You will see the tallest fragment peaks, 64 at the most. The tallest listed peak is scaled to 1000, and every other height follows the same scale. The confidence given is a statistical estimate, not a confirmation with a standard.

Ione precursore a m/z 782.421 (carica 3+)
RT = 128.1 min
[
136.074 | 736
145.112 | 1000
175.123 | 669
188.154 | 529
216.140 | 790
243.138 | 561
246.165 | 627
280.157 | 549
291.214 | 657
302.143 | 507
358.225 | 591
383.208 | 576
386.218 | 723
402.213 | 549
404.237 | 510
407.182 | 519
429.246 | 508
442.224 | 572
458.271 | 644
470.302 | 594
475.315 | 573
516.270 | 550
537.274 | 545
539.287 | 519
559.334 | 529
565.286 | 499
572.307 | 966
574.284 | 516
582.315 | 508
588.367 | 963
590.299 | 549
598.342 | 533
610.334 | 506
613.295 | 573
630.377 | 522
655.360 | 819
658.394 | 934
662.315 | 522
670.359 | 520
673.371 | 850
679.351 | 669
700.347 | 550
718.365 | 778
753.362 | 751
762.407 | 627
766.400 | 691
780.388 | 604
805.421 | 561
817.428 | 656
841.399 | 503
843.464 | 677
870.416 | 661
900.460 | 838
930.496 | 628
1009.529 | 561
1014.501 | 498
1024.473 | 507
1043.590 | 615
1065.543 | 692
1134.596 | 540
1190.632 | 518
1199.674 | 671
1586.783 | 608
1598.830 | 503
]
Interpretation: (itraq4)-AIENTLGYPLEIVAGREEAR
Conf.: 90%
Not ruled out: none close
PTMs: an iTRAQ 4-plex tag on the N-terminus
Molecular formula: C100[13C]3H169N28[15N]O33
Monoisotopic mass: 2344.2509 Da
Matched intensity: 19%
Bond coverage: 7 of 19
Source protein: Ppx/GppA family phosphatase (DN052_01190, A0A2W1K4F5)
Position in protein: 105-124
Species: Acidithiobacillus ferrooxidans
Order taken from the database: I2-E3, L6-G7, P9-L10, E11-R20
Annotation: 136.074 (Y immonium), 188.154 (a1), 458.271 (b3), 565.286 (y10++), 572.307 (b4), 655.360 (b5-H2O), 670.359 (y12++), 673.371 (b5), 700.347 (y6-NH3), 843.464 (b7), 1065.543 (y19++)

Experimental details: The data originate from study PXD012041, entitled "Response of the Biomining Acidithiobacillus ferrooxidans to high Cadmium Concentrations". The sample material stems from Acidithiobacillus ferrooxidans ATCC 53993. The sample: strain: ATCC 53993; material: cells; itraq mix: control (114), adapted to 100 mM CdSO4 (115), 60 min shock in 75 mM CdSO4 (116). Proteins were subjected to digestion with trypsin. Data were collected on TripleTOF 5600.